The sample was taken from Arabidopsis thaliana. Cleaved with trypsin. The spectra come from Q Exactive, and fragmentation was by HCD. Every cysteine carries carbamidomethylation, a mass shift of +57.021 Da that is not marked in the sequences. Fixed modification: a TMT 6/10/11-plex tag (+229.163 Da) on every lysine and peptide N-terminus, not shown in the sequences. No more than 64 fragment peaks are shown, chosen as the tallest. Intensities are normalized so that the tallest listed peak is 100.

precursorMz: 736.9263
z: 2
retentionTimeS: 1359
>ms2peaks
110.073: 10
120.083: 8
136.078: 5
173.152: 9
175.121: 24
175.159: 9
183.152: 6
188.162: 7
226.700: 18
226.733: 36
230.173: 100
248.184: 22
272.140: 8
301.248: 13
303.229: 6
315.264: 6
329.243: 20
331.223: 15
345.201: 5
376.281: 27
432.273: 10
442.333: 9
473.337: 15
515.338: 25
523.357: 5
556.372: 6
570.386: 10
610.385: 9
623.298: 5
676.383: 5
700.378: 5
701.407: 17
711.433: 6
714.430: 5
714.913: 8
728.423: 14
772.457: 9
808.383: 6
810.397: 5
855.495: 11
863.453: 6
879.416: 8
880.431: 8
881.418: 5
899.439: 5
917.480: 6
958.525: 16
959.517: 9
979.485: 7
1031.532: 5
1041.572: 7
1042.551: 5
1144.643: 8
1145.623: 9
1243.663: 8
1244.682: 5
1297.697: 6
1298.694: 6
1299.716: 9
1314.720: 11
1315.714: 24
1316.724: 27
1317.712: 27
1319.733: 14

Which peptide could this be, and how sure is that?
TTWGSTSFK
Posterior probability: 99%

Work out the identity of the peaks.
- 120.08: immonium F
- 230.17: tag ion
- 303.23: a1
- 331.22: b1
- 376.28: y1
- 432.27: b2
- 523.36: y2
- 610.39: y3
- 711.43: y4
- 855.50: y6
- 863.45: b6
- 1041.57: y7

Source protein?
Amidase family protein (At5g07360, F4K6N3), residues 286 to 294; number of other genes with the same peptide: 4.